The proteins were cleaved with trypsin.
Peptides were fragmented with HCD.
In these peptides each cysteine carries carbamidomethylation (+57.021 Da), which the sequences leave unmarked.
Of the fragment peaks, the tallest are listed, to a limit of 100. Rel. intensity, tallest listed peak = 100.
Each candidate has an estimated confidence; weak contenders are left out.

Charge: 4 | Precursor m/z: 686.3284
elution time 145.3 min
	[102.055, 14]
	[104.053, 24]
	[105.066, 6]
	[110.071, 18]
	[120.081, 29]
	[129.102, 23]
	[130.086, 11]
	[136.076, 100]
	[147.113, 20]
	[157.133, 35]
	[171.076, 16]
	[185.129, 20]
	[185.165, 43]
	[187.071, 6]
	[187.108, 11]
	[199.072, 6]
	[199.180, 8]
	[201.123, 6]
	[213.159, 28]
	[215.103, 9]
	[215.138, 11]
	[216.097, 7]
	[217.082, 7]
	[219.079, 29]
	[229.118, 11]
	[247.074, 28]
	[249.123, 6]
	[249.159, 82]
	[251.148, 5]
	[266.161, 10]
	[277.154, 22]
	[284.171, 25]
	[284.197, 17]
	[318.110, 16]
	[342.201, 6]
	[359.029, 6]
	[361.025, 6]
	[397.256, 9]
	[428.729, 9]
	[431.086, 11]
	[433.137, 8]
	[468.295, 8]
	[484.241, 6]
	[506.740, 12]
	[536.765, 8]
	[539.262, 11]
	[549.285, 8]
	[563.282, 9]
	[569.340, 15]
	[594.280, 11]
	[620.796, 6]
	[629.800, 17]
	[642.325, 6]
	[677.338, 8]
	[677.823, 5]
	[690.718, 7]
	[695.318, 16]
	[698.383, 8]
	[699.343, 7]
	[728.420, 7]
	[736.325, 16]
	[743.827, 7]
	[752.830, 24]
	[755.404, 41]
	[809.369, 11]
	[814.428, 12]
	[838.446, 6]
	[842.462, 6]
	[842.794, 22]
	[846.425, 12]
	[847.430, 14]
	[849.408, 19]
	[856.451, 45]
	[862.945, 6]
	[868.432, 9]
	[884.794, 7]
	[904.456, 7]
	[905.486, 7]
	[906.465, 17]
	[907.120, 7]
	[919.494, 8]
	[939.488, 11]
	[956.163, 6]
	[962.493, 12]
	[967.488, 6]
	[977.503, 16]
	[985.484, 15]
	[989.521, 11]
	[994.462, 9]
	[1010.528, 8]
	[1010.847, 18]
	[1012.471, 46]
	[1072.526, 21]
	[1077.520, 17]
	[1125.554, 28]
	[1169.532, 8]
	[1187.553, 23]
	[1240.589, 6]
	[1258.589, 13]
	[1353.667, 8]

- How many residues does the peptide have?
  Length: 25 residues.

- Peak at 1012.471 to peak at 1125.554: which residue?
  Between the peaks lies a gap of 113.083, matching leucine or isoleucine (L/I), for which the residue mass is 113.084.

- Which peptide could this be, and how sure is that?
  YILDHGPSELLDMADSETGETALHK (very strong, 99%)

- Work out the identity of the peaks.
  147.113 [y1], 284.171 [y2], 397.256 [y3], 468.295 [y4], 569.340 [y5], 698.383 [y6], 755.404 [y7], 856.451 [y8], 428.729 [y8++], 1072.526 [y10], 536.765 [y10++], 1187.553 [y11], 594.280 [y11++], 1258.589 [y12], 629.800 [y12++], 695.318 [y13++], 752.830 [y14++], 809.369 [y15++], 277.154 [b2], 642.325 [b5], 699.343 [b6], 1012.471 [b9], 506.740 [b9++], 1125.554 [b10], 563.282 [b10++], 1353.667 [b12], 677.338 [b12++], 129.102 [y1-H2O], 130.086 [y1-NH3], 266.161 [y2-H2O], 838.446 [y8-H2O], 967.488 [y9-H2O], 484.241 [y9-H2O++], 1169.532 [y11-H2O], 1240.589 [y12-H2O], 620.796 [y12-H2O++], 743.827 [y14-H2O++], 249.159 [a2], 157.133 [AL-CO internal], 185.129 [AL internal], 187.071 [AD internal], 199.072 [SE-H2O internal], 201.123 [LD-CO internal], 217.082 [SE internal], 219.079 [DM-CO internal], 229.118 [LD internal], 247.074 [DM internal], 251.148 [LH internal], 318.110 [DMA internal], 342.201 [ILD internal], 433.137 [DMAD internal], 102.055 [Imm-E], 104.053 [Imm-M], 110.071 [Imm-H], 136.076 [Imm-Y]

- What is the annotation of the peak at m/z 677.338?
  The ion at m/z 677.338 is b12++, corresponding to the first 12 residues (YILDHGPSELLD), charge 2+.

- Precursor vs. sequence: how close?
  -0.3 ppm, based on a calculated m/z of 686.3286.

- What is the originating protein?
  Diacylglycerol kinase iota (DGKI, O75912), residues 969 to 993.